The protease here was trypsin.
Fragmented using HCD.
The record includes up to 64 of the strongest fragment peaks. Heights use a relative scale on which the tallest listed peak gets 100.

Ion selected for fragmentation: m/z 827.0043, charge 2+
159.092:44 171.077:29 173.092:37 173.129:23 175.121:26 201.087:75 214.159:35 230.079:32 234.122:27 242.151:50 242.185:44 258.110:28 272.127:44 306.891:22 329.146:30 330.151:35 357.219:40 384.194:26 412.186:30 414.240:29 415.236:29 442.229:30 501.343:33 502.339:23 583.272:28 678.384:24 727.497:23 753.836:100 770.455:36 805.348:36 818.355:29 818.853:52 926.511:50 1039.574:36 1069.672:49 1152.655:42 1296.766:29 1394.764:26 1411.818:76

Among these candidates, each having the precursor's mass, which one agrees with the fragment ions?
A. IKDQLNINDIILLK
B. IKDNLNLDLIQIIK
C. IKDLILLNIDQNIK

Option B: IKDNLNLDLIQIIK. Matching the b and y ions to the spectrum gives 5 for A, 11 for B and 5 for C.

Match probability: 0.99
Annotation: 501.343 y4; 727.497 y6; 1069.672 y9; 1296.766 y11; 1411.818 y12; 770.455 y13^2+; 242.185 b2; 357.219 b3; 926.511 b8; 1039.574 b9; 1152.655 b10; 1394.764 y12-17